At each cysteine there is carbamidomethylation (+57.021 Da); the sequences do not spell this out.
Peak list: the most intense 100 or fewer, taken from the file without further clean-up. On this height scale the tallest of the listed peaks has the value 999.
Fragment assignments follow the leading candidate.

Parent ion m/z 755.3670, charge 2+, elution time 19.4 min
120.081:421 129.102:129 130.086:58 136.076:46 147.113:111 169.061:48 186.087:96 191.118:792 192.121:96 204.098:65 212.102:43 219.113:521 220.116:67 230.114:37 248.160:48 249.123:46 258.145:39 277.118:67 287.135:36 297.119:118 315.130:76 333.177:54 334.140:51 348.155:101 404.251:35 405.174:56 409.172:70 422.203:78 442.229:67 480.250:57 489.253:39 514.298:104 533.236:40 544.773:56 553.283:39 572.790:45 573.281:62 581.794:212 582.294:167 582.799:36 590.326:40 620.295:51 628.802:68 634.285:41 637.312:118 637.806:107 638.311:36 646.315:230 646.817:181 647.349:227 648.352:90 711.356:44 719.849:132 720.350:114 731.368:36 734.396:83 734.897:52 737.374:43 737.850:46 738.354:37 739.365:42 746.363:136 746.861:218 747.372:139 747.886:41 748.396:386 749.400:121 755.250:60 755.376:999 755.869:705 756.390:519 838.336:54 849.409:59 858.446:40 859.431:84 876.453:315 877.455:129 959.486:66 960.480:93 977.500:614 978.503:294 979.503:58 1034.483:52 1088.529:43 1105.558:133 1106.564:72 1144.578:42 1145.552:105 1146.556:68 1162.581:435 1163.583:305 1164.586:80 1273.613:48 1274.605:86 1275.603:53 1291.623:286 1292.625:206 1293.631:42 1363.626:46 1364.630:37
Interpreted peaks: immonium F (120.081) | y1-H2O (129.102) | y1-NH3 (130.086) | y1 (147.113) | int(GQ) (186.087) | a2 (191.118) | a2 isotope (192.121) | int(QT-H2O) (212.102) | b2 (219.113) | b2 isotope (220.116) | int(QT) (230.114) | int(FE-CO) (249.123) | y2-H2O (258.145) | int(FE) (277.118) | int(GQT) (287.135) | int(EGQ-H2O) (297.119) | int(EGQ) (315.130) | y3 (333.177) | int(FEG) (334.140) | b3 (348.155) | b4 (405.174) | y9-H2O(2+) (480.250) | y9(2+) (489.253) | b5 (533.236) | y10-NH3(2+) (544.773) | y10(2+) (553.283) | y11-H2O(2+) (572.790) | y11-NH3(2+) (573.281) | y11(2+) (581.794) | y11(2+) isotope (582.294) | y11(2+) 2nd isotope (582.799) | y5 (590.326) | b6 (634.285) | y12-H2O(2+) (637.312) | y12-NH3(2+) (637.806) | y12-NH3(2+) isotope (638.311) | y12(2+) (646.315) | y12(2+) isotope (646.817) | y6 (647.349) | y6 isotope (648.352) | y13(2+) (719.849) | y13(2+) isotope (720.350) | y7-NH3 (731.368) | p-H2O(2+) (746.363) | p-NH3(2+) (746.861) | y7 (748.396) | y7 isotope (749.400) | y8-H2O (858.446) | y8-NH3 (859.431) | y8 (876.453) | y8 isotope (877.455) | y9-H2O (959.486) | y9-NH3 (960.480) | y9 (977.500) | y9 isotope (978.503) | y9 2nd isotope (979.503) | y10-NH3 (1088.529) | y10 (1105.558) | y10 isotope (1106.564) | y11-H2O (1144.578) | y11-NH3 (1145.552) | y11-NH3 isotope (1146.556) | y11 (1162.581) | y11 isotope (1163.583) | y11 2nd isotope (1164.586) | y12-H2O (1273.613) | y12-NH3 (1274.605) | y12-NH3 isotope (1275.603) | y12 (1291.623) | y12 isotope (1292.625) | y12 2nd isotope (1293.631) | b13 (1363.626) | b13 isotope (1364.630)
Possible peptides:
- AFEGQTQTGTRGEK (prob. 99%)
Mods: none
Molecular formula: C62H100N20O24
Calculated mass: 1508.7219 Da
Matched intensity: 73%
Backbone bonds with an ion: 11 of 13
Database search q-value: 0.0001
Protein match: Solute carrier family 2, facilitated glucose transporter member 3 (SLC2A3, P58352)
Position in protein: 464-477
Neutral mass: 1508.719 Da
Stretches of unproven order: T10-R11, G12-E13

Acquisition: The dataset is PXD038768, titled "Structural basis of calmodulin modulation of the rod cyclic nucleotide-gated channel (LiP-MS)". The sample was obtained from Bos taurus. Sample conditions: material: rod outer segment membranes. The sample was digested using trypsin. Instrument: Orbitrap Exploris 480 (fragmentation by HCD).